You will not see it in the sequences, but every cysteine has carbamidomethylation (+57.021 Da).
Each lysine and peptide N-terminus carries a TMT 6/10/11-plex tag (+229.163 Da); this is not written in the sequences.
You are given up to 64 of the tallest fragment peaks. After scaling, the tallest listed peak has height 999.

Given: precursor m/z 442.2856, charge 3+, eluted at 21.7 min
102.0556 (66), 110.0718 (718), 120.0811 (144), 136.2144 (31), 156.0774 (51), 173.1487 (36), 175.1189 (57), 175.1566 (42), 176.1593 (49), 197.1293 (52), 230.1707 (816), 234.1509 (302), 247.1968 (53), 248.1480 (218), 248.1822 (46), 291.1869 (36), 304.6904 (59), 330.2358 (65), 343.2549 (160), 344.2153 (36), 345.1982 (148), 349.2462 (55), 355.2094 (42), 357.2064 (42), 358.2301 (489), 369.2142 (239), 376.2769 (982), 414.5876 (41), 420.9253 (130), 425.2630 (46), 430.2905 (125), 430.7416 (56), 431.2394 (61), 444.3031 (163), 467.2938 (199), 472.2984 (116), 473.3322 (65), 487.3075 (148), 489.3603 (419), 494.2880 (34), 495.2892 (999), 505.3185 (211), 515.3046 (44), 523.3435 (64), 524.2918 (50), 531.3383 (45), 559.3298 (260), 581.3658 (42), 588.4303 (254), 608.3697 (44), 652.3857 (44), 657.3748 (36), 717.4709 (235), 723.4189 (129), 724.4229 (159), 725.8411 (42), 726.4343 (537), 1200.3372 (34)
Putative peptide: QHIEVLK
Confidence in the match: very high, 99%
Modified residues: only the fixed ones
Molecular formula: C55[13C]8H107N13[15N]2O15
Backbone bonds with an ion: 6 of 6
Stretches of unproven order: none
Matched peaks: 376.28 is y1+, 489.36 is y2+, 588.43 is y3+, 717.47 is y4+, 358.23 is b1+, 495.29 is b2+, 248.15 is b2++, 608.37 is b3+, 304.69 is b3++, 369.21 is b4++, 330.24 is a1+, 467.29 is a2+, 102.06 is imm. E, 110.07 is imm. H, 230.17 is whole tag

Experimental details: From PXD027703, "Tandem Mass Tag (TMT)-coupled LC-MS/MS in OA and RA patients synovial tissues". The biological source of the sample is Homo sapiens. Conditions of this sample: run type: fraction series; material: synovial tissue; mixed groups: rheumatoid arthritis pools and osteoarthritis pools; extract: high pH reversed-phase peptide fraction. Protein cleavage by trypsin. Acquisition details: instrument Q Exactive, fragmentation HCD.